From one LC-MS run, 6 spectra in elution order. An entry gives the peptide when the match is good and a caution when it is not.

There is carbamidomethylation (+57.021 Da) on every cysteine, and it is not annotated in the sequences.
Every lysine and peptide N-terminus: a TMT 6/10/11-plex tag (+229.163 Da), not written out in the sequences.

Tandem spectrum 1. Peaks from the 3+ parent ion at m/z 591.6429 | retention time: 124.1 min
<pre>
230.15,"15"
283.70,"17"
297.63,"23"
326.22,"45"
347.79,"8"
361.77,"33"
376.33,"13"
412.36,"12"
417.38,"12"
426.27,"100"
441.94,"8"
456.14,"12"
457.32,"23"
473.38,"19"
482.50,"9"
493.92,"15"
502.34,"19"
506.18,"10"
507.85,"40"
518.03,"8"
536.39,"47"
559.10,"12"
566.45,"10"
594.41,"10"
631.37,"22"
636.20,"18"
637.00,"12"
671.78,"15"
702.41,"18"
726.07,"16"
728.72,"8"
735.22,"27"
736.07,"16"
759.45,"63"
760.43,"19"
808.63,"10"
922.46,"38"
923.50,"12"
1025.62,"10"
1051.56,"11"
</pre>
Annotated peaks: b4^2+ 297.63, b5^2+ 326.22, b6^2+ 361.77, b7-18^2+ 417.38, b7^2+ 426.27, b3 457.32, y4 502.34, b8^2+ 507.85, b9^2+ 536.39, b4 594.41, y5 631.37, b11^2+ 636.20, b12^2+ 671.78, y6 702.41, b13^2+ 728.72, y7 759.45, y7 M+1 760.43, y8 922.46, y8 M+1 923.50, y9 1051.56
Top hit: IGGHGAEYGAEALE(+14.02)R 85%
Mass error: +0.7 ppm
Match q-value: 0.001
Measured neutral mass: 1771.907 Da

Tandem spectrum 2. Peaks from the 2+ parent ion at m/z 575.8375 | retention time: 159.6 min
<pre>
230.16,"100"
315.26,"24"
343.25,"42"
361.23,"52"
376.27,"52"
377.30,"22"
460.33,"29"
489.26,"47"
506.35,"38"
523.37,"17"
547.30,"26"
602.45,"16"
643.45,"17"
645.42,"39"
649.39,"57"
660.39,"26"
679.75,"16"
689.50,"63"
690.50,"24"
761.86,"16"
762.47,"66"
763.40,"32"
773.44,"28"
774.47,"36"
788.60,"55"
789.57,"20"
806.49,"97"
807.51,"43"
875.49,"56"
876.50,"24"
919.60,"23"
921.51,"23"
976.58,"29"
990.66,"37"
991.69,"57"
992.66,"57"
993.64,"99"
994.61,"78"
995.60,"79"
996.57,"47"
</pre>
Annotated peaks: b1 377.30, b2 506.35, y5 645.42, b3 649.39, b4 762.47, b4 M+1 763.40, y6 774.47, b5 875.49, b5 M+1 876.50, b6 976.58
Top hit: FEE(+14.02)ILTR 90%
Mass error: +0.7 ppm
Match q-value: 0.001
Measured neutral mass: 1149.660 Da

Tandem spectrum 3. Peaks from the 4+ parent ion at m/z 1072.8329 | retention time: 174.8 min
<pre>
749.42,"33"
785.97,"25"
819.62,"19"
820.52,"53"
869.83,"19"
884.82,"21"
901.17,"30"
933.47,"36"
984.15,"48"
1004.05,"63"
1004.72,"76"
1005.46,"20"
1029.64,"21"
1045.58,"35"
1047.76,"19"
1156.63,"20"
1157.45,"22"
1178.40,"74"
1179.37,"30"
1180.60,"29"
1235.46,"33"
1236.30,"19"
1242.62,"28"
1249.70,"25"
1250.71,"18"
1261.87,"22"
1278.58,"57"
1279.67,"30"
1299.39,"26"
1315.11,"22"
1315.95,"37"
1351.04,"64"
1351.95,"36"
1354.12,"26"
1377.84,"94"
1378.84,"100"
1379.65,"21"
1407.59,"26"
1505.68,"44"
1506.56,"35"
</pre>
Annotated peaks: b5 749.42, y18^3+ 785.97, y6 819.62, b6 820.52, y21^3+ or b15-18^2+ 901.17, b7 933.47, y24^3+ 1004.05, y8 1045.58, y28^3+ 1156.63, y18^2+ 1178.40, y19^2+ 1235.46, y31^3+ 1242.62, b10 1278.58, b10 M+1 1279.67, y20^2+ 1315.11, y21^2+ 1351.04, b20^2+ 1354.12, y22^2+ 1407.59, y24^2+ 1505.68
Top hit: YGIGEALESEPVIACNPYKRPGPPSTPEASAITK via the M+1 peak 70%; or YGIGEALESEPVIACN(+0.98)PYKRPGPPSTPEASAITK 20%
Measured neutral mass: 4287.302 Da (M+1 peak)

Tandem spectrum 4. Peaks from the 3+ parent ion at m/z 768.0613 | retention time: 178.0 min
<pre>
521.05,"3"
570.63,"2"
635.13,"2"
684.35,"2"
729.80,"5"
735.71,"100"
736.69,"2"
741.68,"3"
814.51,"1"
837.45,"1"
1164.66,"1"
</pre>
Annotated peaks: b7-98^2+ 521.05, b9-98^2+ 635.13, prec-98^3+ 735.71, b12-98^2+ 814.51, y7 837.45, y10 1164.66
Top hit: LVRPLYS(+79.97)VEVMETETAR 80%
Measured neutral mass: 2301.162 Da

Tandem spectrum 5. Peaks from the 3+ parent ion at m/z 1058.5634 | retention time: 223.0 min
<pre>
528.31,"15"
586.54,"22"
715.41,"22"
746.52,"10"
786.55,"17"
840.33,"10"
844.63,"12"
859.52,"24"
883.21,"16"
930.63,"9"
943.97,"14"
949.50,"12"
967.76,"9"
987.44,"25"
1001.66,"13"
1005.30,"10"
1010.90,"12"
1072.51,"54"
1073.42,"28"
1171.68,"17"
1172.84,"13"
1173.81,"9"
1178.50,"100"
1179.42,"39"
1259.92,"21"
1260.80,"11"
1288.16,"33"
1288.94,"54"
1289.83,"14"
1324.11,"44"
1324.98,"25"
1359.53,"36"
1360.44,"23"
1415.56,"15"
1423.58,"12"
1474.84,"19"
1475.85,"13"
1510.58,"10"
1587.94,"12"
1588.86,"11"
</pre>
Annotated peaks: none
Top hit: unknown
Measured neutral mass: 3172.668 Da

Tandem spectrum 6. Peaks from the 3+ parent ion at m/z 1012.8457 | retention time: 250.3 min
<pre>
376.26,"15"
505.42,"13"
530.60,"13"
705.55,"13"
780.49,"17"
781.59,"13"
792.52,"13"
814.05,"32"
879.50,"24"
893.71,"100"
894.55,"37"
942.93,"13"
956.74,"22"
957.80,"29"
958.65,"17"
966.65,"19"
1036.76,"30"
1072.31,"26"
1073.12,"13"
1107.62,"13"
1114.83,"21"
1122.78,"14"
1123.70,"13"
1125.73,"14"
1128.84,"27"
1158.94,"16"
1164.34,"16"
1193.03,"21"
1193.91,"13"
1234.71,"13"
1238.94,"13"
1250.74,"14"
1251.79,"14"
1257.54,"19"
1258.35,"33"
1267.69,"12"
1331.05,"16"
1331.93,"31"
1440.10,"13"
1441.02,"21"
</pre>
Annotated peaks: y1 376.26, y2-18 505.42, y4 780.49, y5 893.71, y5 M+1 894.55, b16^2+ 957.80, y7 1122.78, b20^2+ 1193.03, y8 1250.74, y8 M+1 1251.79, b21^2+ 1257.54, b22^2+ 1331.05
Top hit: RAGAEGSSN(+0.98)VFSMFDQTQIQEFK 30%; or RAGAEGSSNVFSMFDQTQIQ(+0.98)EFK 25%; or RAGAEGSSNVFSMFDQTQ(+0.98)IQEFK 15%; or RAGAEGSSNVFSMFDQ(+0.98)TQIQEFK 5%
Measured neutral mass: 3035.515 Da

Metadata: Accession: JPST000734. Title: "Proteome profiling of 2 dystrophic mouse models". Origin (species): Mus musculus. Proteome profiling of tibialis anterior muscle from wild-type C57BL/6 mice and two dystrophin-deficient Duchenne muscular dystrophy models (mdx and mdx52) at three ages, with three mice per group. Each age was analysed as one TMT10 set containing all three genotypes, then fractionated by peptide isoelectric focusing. The sample: strain: C57BL/6 background; material: tibialis anterior muscle; health: mixed: healthy and Duchenne muscular dystrophy models; time: 16 weeks of age; multiplexed genotypes: wild type, mdx, mdx52 (3 mice each). Proteins were proteolysed with trypsin. Fragmentation: CID; instrument: Q Exactive. Fragment m/z values are accurate only to about 0.5.